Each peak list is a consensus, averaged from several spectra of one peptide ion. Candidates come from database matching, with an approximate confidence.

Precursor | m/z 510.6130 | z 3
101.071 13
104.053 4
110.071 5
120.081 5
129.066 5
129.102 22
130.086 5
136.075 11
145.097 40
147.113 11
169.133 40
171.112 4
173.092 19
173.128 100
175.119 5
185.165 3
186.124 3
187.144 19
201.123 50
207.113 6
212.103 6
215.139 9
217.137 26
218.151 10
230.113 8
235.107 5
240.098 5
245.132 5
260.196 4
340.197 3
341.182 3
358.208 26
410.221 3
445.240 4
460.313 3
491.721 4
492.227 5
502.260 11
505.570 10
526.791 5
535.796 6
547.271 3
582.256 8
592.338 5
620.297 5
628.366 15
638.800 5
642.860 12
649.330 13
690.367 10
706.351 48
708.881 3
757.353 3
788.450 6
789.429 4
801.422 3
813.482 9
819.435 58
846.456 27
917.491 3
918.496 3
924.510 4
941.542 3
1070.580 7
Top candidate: LMTLEQ[+0.9840]GKPLAEAK
How sure: 99%
Mods: deamidation on Q6 | Calculated monoisotopic mass: 1528.8171 Da | From protein: Succinate-semialdehyde dehydrogenase [NADP(+)] GabD (gabD, P25526) | Position in protein: 93-106 | Taxon: Escherichia coli | Order not fixed by the main ion series: T3-Q6, G7-K8, P9-E12
Interpreted peaks: 201.123 [y2-17]; 217.137 [a2]; 129.102 [y1-18]; 628.366 [y6]; 147.113 [y1]; 218.151 [y2]; 813.482 [y8]; 130.086 [y1-17]; 245.132 [b2]; 104.053 [Imm-M]; 924.510 [y9-18]; 757.353 [b7-17]; 708.881 [y13(2+)]

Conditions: This sample is of Escherichia coli origin. The fragmentation method was HCD.